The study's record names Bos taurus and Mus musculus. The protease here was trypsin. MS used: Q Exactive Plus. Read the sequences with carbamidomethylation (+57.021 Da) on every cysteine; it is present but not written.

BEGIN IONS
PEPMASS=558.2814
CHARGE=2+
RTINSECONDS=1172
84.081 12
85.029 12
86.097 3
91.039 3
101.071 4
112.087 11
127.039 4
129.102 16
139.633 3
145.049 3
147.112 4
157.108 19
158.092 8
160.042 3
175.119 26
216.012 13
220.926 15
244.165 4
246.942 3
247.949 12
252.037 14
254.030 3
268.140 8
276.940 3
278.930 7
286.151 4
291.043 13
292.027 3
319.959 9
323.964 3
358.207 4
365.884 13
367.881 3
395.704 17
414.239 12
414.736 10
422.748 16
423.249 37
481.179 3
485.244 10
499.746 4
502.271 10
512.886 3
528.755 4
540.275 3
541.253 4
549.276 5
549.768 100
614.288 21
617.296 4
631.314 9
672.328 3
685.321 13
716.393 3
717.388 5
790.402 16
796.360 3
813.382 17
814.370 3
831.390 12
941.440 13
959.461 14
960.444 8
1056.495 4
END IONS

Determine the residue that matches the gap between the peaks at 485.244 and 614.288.
The gap equals 129.044 and corresponds to glutamate (E), which has a residue mass of 129.043.

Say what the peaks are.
{"imm. Q": 101.071, "imm. R-NH3": 112.087, "y1-H2O": 157.108, "y1-NH3": 158.092, "y1": 175.119, "b2-NH3": 268.140, "y2-NH3": 286.151, "b4": 485.244, "y4": 502.271, "parent-H2O²⁺": 549.276, "parent-NH3²⁺": 549.768, "b5": 614.288, "y5": 631.314, "b6": 685.321, "b7-NH3": 796.360, "b7": 813.382, "y7-NH3": 814.370, "y7": 831.390, "b8": 941.440, "y8": 959.461}

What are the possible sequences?
RQAEEAQQR
Match probability: 99%
Alternatives: none

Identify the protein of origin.
Laminin subunit beta-2 (Lamb2, Q61292, Mus musculus), residues 1483 to 1491.

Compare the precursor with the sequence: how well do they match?
Theory gives m/z 558.2812; the error is then +0.3 ppm.